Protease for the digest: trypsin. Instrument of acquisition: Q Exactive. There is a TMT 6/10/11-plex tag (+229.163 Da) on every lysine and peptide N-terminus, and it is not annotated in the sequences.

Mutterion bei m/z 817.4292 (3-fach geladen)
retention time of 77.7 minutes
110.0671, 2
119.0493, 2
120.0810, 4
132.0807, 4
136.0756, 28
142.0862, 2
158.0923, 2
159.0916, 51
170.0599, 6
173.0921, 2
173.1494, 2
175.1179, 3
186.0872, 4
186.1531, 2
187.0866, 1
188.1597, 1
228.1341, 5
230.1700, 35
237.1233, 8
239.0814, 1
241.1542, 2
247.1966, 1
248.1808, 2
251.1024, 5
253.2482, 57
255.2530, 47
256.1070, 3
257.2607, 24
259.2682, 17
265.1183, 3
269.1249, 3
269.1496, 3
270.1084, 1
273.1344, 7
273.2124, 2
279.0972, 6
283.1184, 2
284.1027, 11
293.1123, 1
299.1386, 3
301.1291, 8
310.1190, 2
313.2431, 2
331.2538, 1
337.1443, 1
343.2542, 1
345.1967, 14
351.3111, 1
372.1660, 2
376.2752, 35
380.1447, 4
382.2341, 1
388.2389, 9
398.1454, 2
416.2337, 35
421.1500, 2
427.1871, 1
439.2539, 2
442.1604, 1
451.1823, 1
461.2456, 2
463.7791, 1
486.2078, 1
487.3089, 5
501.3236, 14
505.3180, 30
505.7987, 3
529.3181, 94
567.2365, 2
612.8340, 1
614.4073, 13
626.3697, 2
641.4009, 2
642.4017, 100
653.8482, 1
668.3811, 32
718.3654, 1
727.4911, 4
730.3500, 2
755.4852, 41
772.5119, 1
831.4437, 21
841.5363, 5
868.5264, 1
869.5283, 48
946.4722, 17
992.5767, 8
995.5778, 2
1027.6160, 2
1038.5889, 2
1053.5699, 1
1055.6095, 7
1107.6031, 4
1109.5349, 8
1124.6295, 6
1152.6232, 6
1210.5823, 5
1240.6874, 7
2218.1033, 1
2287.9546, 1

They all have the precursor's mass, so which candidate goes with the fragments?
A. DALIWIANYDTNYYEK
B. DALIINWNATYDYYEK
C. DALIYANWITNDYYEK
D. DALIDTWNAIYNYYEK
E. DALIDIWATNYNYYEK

The answer is B. Matched fragment ions of the b and y series: 8 for A, 15 for B, 9 for C, 8 for D and 8 for E.

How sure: almost certain, 99%
Peak annotations:
136.0756  immonium Y
158.0923  internal NA-CO
159.0916  immonium W
173.0921  internal AT
186.0872  internal NA
228.1341  internal IN
230.1700  cleaved tag
237.1233  internal TY-CO
251.1024  internal YD-CO
265.1183  internal TY
273.1344  internal NW-CO
279.0972  internal YD
293.1123  internal YE
301.1291  internal NW
345.1967  b1
372.1660  internal WNA
376.2752  y1
380.1447  internal TYD
388.2389  a2
416.2337  b2
442.1604  internal YDY
451.1823  internal ATYD
486.2078  internal NWNA
487.3089  y2-H2O
501.3236  a3
505.3180  y2
529.3181  b3
614.4073  a4
642.4017  b4
668.3811  y3
727.4911  a5
755.4852  b5
831.4437  y4
841.5363  a6
869.5283  b6
946.4722  y5
1027.6160  a7
1038.5889  b7-NH3
1055.6095  b7
1109.5349  y6
1152.6232  b8-NH3
1210.5823  y7
1240.6874  b9